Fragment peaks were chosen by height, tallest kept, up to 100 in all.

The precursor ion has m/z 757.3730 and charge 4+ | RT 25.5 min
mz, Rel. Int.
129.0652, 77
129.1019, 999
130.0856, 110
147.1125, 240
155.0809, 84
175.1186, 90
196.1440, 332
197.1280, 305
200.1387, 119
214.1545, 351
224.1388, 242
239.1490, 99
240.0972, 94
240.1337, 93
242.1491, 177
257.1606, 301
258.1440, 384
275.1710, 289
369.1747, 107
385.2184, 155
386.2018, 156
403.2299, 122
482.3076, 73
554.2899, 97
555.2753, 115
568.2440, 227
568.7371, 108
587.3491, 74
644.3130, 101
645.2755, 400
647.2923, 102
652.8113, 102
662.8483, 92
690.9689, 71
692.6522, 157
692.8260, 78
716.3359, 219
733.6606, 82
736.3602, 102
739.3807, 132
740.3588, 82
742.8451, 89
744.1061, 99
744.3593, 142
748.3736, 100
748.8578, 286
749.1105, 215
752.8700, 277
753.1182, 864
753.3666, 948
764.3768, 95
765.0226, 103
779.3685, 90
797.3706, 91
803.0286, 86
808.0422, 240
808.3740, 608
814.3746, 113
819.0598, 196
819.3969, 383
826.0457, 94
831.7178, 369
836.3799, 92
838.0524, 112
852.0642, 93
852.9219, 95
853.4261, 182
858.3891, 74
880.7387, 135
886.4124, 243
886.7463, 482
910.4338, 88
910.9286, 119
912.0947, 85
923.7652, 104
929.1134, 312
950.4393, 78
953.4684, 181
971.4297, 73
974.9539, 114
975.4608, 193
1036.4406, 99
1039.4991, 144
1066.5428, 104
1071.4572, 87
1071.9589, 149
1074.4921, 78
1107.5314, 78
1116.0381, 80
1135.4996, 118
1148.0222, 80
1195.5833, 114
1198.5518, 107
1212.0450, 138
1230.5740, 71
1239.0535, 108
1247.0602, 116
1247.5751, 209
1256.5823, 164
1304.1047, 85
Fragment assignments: 147.1125 y1+ +K, 275.1710 y2+ +Q, 403.2299 y3+ +Q, 587.3491 y5+ +AL, 644.3130 y11++, 852.9219 y15++, 910.4338 y16++ +D, 974.9539 y17++ +E, 1116.0381 y20++ +GPK, 744.3593 y20+++, 819.0598 y22+++ +SH, 886.4124 y24+++ +SD, 929.1134 y25+++ +K, 242.1491 b2+ +QL, 853.4261 b8+, 129.1019 y1-H2O+, 130.0856 y1-NH3+, 257.1606 y2-H2O+, 258.1440 y2-NH3+, 385.2184 y3-H2O+, 386.2018 y3-NH3+, 1107.5314 y20-NH3++, 224.1388 b2-H2O+, 554.2899 b5-H2O+, 555.2753 b5-NH3+, 779.3685 b7-NH3+, 836.3799 b8-NH3+, 652.8113 b12-H2O++, 1212.0450 b22-NH3++, 1247.0602 b23-H2O++, 1247.5751 b23-NH3++, 1304.1047 b24-NH3++, 214.1545 a2+, 752.8700 p-H2O++++, 753.1182 p-NH3++++, 753.3666 p-NH3++++ isotope, 819.3969 y22+++ isotope, 886.7463 y24+++ isotope, 910.9286 y16++ isotope, 975.4608 y17++ isotope
Proposed peptide: QLKSDSHGPKEDGGFRHSEAFEALQQK - 0.99
Chemical formula: C130H200N40O44; Calculated mass: 3025.4642 Da; Error: -0.4 ppm; Share of listed intensity explained: 54%; Organism: Homo sapiens; Precursor neutral mass: 3025.463 Da; Residues the ladder does not order: Q1-L2, S4-D5, S6-H7, P9-K10, G13-R16, H17-E22, A23-L24

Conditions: Species of origin: Homo sapiens. The sample: clinical group: histologically normal; time: fetal; material: testis; extract: basic reversed-phase peptide fractionation; method: basic reversed-phase fractionation, LTQ Orbitrap Elite; fraction: 21. Protease: trypsin. Fragmentation | HCD.